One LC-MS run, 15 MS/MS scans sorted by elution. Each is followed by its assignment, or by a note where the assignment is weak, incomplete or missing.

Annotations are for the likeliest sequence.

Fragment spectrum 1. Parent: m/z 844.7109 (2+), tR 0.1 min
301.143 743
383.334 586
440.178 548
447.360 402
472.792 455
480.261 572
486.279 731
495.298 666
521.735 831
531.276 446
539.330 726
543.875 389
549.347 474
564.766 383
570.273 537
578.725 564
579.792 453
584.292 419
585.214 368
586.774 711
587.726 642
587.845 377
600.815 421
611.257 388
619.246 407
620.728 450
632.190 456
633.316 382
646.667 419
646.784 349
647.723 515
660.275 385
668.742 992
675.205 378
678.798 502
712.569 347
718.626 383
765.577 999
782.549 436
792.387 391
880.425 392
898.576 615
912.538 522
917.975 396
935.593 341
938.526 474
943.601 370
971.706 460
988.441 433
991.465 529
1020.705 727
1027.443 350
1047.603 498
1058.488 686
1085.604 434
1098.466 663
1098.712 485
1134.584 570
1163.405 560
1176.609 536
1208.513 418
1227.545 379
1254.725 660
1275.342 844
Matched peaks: nothing assigned
Suggested sequence: no reliable match

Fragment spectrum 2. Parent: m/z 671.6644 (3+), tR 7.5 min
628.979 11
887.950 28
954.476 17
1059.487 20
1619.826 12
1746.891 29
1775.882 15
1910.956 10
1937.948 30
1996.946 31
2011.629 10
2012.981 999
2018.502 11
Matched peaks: nothing assigned
Suggested sequence: unassigned

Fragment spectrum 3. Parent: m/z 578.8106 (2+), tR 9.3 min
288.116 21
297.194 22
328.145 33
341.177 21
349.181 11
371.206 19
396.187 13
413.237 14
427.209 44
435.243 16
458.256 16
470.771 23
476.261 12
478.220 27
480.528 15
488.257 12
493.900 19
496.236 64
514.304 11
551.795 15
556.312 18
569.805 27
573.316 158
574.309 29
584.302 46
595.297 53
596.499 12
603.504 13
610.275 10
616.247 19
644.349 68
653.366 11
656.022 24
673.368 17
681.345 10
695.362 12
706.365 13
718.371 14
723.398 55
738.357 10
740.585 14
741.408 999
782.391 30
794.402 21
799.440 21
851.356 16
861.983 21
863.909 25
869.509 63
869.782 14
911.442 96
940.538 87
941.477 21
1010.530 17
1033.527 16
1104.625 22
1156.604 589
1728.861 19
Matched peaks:
| m/z | ion |
|---|---|
| 476.261 | y4 |
| 573.316 | y5 |
| 644.349 | y6 |
| 741.408 | y7 |
| 371.206 | y7^2 |
| 869.509 | y8 |
| 435.243 | y8^2 |
| 940.538 | y9 |
| 470.771 | y9^2 |
| 288.116 | b3 |
| 584.302 | b6 |
| 681.345 | b7 |
| 341.177 | b7^2 |
| 782.391 | b8 |
| 911.442 | b9 |
| 1010.530 | b10 |
| 458.256 | y4-18 |
| 723.398 | y7-18 |
| 496.236 | b5-17 |
| 569.805 | precursor-18^2 |
| 1156.604 | precursor |
| 328.145 | PTE internal |
| 427.209 | PTEV internal |
| 595.297 | PAPTEV internal |
Suggested sequence: SEAKPAPTEVK (confidence 99%)

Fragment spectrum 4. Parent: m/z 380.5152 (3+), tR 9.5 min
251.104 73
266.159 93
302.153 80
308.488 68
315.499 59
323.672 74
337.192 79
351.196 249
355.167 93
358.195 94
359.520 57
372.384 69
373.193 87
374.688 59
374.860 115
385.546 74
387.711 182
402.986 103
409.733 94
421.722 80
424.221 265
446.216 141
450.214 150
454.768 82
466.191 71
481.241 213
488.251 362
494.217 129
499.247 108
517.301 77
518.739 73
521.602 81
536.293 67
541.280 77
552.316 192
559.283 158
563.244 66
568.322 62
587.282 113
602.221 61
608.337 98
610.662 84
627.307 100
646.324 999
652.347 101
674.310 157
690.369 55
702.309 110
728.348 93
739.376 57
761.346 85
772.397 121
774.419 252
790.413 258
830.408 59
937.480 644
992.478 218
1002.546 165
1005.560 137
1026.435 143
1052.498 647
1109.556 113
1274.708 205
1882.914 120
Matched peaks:
| m/z | ion |
|---|---|
| 351.196 | y3 |
| 488.251 | y4 |
| 559.283 | y5 |
| 646.324 | y6 |
| 323.672 | y6^2 |
| 774.419 | y7 |
| 387.711 | y7^2 |
| 937.480 | y8 |
| 1052.498 | y9 |
| 494.217 | b4 |
| 563.244 | b5-18 |
| 450.214 | b8-18^2 |
| 266.159 | HK internal |
| 337.192 | AHK internal |
| 424.221 | KSAH internal |
Suggested sequence: SDYKSAHKGF (confidence 99%)

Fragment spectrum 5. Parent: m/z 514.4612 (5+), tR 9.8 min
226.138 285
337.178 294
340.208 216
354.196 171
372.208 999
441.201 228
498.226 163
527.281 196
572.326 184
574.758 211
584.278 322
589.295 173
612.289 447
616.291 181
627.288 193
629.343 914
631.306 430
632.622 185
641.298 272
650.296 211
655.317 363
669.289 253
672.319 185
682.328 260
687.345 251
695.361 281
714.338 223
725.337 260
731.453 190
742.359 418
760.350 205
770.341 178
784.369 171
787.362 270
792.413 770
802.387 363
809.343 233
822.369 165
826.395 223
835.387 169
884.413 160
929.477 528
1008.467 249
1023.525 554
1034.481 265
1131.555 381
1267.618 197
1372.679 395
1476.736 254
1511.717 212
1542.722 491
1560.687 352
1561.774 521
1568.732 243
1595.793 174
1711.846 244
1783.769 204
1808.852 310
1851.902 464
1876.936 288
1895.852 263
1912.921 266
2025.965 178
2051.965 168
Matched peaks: nothing assigned
Suggested sequence: unknown

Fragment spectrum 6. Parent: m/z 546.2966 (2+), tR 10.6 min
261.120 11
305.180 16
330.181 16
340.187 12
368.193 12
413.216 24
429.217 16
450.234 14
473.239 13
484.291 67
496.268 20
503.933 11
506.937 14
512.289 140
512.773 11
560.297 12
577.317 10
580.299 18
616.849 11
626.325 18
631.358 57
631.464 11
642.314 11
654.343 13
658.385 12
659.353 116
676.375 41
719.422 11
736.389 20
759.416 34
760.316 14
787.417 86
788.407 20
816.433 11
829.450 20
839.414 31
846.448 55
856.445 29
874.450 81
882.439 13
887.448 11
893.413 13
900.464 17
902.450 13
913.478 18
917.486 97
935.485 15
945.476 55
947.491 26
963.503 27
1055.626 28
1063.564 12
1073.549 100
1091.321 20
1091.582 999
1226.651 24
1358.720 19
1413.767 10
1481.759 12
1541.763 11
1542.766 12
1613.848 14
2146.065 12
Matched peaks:
| m/z | ion |
|---|---|
| 305.180 | y3 |
| 580.299 | y5 |
| 340.187 | y6^2 |
| 736.389 | y7 |
| 935.485 | y9 |
| 413.216 | b4 |
| 512.289 | b5 |
| 659.353 | b6 |
| 330.181 | b6^2 |
| 787.417 | b7 |
| 874.450 | b8 |
| 945.476 | b9 |
| 473.239 | b9^2 |
| 917.486 | y9-18 |
| 642.314 | b6-17 |
| 856.445 | b8-18 |
| 429.217 | b8-17^2 |
| 484.291 | a5 |
| 631.358 | a6 |
| 759.416 | a7 |
| 846.448 | a8 |
| 1091.582 | precursor |
| 788.407 | b7 M+1 |
Suggested sequence: RQAGVFQSAK (confidence 99%)

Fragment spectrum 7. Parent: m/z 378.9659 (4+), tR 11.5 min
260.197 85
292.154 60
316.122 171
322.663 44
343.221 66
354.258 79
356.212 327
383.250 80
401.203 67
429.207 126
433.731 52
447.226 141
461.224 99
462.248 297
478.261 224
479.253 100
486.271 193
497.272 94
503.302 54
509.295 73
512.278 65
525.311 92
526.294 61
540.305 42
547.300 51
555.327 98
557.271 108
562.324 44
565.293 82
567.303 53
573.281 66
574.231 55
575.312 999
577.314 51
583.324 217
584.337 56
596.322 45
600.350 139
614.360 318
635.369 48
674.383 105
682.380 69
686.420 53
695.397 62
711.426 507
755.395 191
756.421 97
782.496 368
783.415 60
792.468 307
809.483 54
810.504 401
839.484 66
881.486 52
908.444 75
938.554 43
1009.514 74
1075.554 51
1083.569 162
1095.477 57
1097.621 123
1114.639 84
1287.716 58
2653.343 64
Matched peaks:
| m/z | ion |
|---|---|
| 575.312 | y5 |
| 674.383 | y6 |
| 1114.639 | y9 |
| 614.360 | y10^2 |
| 555.327 | b4 |
| 711.426 | b5 |
| 356.212 | b5^2 |
| 839.484 | b6 |
| 938.554 | b7 |
| 557.271 | y5-18 |
| 1097.621 | y9-17 |
| 525.311 | b8-18^2 |
| 682.380 | b11-17^2 |
Suggested sequence: RELRRQVEVLTN (confidence 30%); alternatively none of these (confidence 70%)

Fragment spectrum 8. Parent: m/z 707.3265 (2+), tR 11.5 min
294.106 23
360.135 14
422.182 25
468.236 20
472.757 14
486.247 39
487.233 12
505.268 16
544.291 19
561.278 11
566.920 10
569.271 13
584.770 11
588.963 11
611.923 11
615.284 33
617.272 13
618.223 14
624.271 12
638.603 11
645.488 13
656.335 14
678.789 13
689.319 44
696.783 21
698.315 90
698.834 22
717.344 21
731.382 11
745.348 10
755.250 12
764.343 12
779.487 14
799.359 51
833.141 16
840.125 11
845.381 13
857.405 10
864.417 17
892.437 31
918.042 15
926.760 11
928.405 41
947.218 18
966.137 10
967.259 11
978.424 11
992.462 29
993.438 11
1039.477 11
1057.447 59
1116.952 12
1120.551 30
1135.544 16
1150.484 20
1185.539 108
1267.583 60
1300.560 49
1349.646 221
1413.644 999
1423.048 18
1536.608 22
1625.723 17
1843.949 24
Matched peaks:
| m/z | ion |
|---|---|
| 294.106 | y2 |
| 569.271 | y4 |
| 698.315 | y5 |
| 799.359 | y6 |
| 928.405 | y7 |
| 1057.447 | y8 |
| 1185.539 | y9 |
| 1300.560 | y10 |
| 486.247 | b4 |
| 615.284 | b5 |
| 845.381 | b7 |
| 992.462 | b8 |
| 1120.551 | b9 |
| 1267.583 | b10 |
| 505.268 | y4-64 |
| 993.438 | y8-64 |
| 584.770 | y9-17^2 |
| 468.236 | b4-18 |
| 1413.644 | precursor |
| 360.135 | EET internal |
Suggested sequence: LDKEETEFKM[Oxidation]Q (confidence 99%)

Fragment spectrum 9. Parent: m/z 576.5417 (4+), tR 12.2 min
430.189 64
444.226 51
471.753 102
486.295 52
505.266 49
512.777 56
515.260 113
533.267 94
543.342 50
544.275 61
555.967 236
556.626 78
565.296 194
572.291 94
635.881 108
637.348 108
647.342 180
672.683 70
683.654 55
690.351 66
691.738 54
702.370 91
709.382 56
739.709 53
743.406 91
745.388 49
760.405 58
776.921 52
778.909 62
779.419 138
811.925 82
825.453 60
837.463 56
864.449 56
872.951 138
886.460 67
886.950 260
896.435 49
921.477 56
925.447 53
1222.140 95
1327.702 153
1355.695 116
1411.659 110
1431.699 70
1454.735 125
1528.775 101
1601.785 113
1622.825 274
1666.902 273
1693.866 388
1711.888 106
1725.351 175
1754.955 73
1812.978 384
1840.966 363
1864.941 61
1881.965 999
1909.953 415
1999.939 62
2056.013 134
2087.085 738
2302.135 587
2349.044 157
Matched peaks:
| m/z | ion |
|---|---|
| 515.260 | y9^2 |
| 1601.785 | y14 |
| 672.683 | y18^3 |
| 2087.085 | y19 |
| 702.370 | b7 |
| 886.950 | b17^2 |
| 1909.953 | b18 |
| 1711.888 | y15-18 |
| 1840.966 | y16-17 |
| 471.753 | b9-17^2 |
| 1327.702 | b13-18 |
| 1881.965 | a18 |
| 572.291 | precursor-17^4 |
Suggested sequence: SEASAKKKEESVARAEAHFVE (confidence 40%); alternatively none of these (confidence 60%)

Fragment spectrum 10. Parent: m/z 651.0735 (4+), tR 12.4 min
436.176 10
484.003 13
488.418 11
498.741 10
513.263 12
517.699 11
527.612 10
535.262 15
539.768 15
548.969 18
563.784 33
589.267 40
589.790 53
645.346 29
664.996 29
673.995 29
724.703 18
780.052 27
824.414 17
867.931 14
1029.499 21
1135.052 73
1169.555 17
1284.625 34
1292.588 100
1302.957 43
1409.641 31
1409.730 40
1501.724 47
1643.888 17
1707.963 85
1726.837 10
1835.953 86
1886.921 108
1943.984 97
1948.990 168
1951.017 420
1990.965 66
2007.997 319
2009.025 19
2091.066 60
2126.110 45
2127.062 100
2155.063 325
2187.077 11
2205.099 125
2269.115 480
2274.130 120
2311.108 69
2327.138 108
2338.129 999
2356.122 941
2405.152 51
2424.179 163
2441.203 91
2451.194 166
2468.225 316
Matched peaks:
| m/z | ion |
|---|---|
| 513.263 | b4 |
| 1409.730 | b11 |
| 1835.953 | b15 |
| 1951.017 | b16 |
| 2007.997 | b17 |
| 2155.063 | b18 |
| 2269.115 | b19 |
| 1135.052 | b19^2 |
| 2356.122 | b20 |
| 1643.888 | b14-64 |
| 1943.984 | b17-64 |
| 1990.965 | b17-17 |
| 2091.066 | b18-64 |
| 2205.099 | b19-64 |
| 2338.129 | b20-18 |
| 1169.555 | b20-18^2 |
| 2451.194 | b21-18 |
| 2127.062 | a18 |
| 2009.025 | b17 M+1 |
Suggested sequence: RINERM[Oxidation]PPRKDAVQQDGFNSLN (confidence 35%); alternatively none of these (confidence 65%)

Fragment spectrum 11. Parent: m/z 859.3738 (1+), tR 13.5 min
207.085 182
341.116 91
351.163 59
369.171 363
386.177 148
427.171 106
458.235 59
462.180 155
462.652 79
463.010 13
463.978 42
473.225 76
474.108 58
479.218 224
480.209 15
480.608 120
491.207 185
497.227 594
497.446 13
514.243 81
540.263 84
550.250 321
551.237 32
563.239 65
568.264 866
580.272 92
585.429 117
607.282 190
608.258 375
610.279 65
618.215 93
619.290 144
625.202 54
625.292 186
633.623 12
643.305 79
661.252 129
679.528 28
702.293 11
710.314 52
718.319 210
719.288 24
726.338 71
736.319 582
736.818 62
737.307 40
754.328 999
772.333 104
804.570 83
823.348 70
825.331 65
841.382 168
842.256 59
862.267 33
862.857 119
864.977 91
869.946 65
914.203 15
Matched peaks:
| m/z | ion |
|---|---|
| 491.207 | y5 |
| 619.290 | y6 |
| 369.171 | b3 |
| 497.227 | b4 |
| 568.264 | b5 |
| 625.292 | b6 |
| 754.328 | b7 |
| 479.218 | b4-18 |
| 480.209 | b4-17 |
| 550.250 | b5-18 |
| 551.237 | b5-17 |
| 607.282 | b6-18 |
| 608.258 | b6-17 |
| 736.319 | b7-18 |
| 737.307 | b7-17 |
| 540.263 | a5 |
| 726.338 | a7 |
Suggested sequence: [Gln->pyro-Glu]-QEKQAGES (confidence 98%)

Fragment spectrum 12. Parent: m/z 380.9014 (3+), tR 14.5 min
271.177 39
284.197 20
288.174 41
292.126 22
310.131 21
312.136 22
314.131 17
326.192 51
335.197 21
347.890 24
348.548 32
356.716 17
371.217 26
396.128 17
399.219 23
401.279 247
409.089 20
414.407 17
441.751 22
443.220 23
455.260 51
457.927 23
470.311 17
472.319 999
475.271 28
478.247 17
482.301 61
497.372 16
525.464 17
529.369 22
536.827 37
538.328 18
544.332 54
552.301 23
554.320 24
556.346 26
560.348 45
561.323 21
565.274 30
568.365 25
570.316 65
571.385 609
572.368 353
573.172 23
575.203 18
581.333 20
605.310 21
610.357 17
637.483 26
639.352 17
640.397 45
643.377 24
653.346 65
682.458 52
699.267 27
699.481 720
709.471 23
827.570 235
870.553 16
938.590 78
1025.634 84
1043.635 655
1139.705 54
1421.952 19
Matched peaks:
| m/z | ion |
|---|---|
| 401.279 | y3 |
| 472.319 | y4 |
| 571.385 | y5 |
| 699.481 | y6 |
| 827.570 | y7 |
| 1043.635 | y9 |
| 348.548 | y9^3 |
| 314.131 | b3 |
| 570.316 | b5 |
| 335.197 | b6^2 |
| 271.177 | y2-17 |
| 682.458 | y6-17 |
| 938.590 | y8-18 |
| 1025.634 | y9-18 |
| 552.301 | b5-18 |
| 326.192 | b6-18^2 |
| 284.197 | VAI internal |
Suggested sequence: PSEKKVAIIR (confidence 95%)

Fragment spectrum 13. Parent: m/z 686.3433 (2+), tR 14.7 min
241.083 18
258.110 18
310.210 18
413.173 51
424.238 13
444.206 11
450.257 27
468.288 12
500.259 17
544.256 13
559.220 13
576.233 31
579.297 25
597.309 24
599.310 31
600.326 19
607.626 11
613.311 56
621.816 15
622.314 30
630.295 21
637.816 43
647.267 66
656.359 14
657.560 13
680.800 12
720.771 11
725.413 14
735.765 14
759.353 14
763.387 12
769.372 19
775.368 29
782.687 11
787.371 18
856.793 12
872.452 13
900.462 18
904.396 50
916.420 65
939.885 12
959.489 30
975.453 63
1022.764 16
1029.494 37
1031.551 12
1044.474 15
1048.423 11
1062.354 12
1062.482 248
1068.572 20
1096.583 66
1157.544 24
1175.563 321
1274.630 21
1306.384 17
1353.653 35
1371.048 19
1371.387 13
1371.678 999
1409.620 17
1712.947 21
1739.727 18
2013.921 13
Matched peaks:
| m/z | ion |
|---|---|
| 413.173 | y3 |
| 576.233 | y4 |
| 647.267 | y5 |
| 775.368 | y6 |
| 904.396 | y7 |
| 975.453 | y8 |
| 1062.482 | y9 |
| 1175.563 | y10 |
| 1274.630 | y11 |
| 637.816 | y11^2 |
| 310.210 | b3 |
| 468.288 | b5 |
| 597.309 | b6 |
| 725.413 | b7 |
| 959.489 | b9 |
| 1096.583 | b10 |
| 613.311 | b11^2 |
| 258.110 | y2-18 |
| 559.220 | y4-17 |
| 444.206 | y7-17^2 |
| 1044.474 | y9-18 |
| 1157.544 | y10-18 |
| 450.257 | b5-18 |
| 579.297 | b6-18 |
| 1068.572 | a10 |
| 1371.678 | precursor |
| 500.259 | KAYH internal |
Suggested sequence: PVISAEKAYHEQ (confidence 99%)

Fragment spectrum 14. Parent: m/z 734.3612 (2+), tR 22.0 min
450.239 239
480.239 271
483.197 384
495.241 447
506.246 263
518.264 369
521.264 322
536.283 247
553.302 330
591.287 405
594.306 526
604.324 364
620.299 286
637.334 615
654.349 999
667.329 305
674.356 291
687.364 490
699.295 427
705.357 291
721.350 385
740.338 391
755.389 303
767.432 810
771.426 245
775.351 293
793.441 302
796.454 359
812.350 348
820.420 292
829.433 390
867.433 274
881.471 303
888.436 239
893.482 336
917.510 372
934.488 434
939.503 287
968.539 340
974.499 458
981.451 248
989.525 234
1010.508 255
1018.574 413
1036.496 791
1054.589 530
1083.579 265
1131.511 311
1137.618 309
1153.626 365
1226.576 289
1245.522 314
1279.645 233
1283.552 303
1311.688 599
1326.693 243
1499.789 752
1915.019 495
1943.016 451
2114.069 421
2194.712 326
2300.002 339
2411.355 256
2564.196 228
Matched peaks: nothing assigned
Suggested sequence: no confident match

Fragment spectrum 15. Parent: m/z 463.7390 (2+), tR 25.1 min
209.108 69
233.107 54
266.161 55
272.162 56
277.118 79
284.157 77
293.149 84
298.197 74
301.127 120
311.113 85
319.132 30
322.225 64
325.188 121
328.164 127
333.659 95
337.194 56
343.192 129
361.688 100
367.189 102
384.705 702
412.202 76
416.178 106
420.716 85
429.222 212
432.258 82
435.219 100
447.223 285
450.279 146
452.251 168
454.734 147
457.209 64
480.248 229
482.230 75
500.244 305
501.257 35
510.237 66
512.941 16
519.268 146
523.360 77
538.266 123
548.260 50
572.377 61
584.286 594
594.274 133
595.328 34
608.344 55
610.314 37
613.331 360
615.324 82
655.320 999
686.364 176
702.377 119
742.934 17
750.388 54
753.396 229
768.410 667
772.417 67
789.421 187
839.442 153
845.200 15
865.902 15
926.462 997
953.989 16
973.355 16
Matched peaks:
| m/z | ion |
|---|---|
| 319.132 | y2 |
| 447.223 | y3 |
| 584.286 | y4 |
| 655.320 | y5 |
| 328.164 | y5^2 |
| 768.410 | y6 |
| 384.705 | y6^2 |
| 839.442 | y7 |
| 272.162 | b3 |
| 343.192 | b4 |
| 480.248 | b5 |
| 608.344 | b6 |
| 301.127 | y2-18 |
| 429.222 | y3-18 |
| 325.188 | b4-18 |
| 753.396 | b7-18 |
| 452.251 | a5 |
| 454.734 | precursor-18^2 |
| 926.462 | precursor |
| 266.161 | HK internal |
| 337.194 | AHK internal |
| 450.279 | LAHK internal |
Suggested sequence: SALAHKYH (confidence 95%)

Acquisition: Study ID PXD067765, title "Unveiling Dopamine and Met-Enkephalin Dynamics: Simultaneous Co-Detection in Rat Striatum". Species sampled: Rattus norvegicus. Released neuropeptides captured on C18 microbeads placed on striatal slices, eluted and analysed by nanoLC-nanoESI-TIMS-MS/MS on a Bruker timsTOF Pro 2. Sample details: material: striatal slice releasate; extract: C18 microbead capture. Protease digestion: not performed. Spectrometer: timsTOF Pro 2.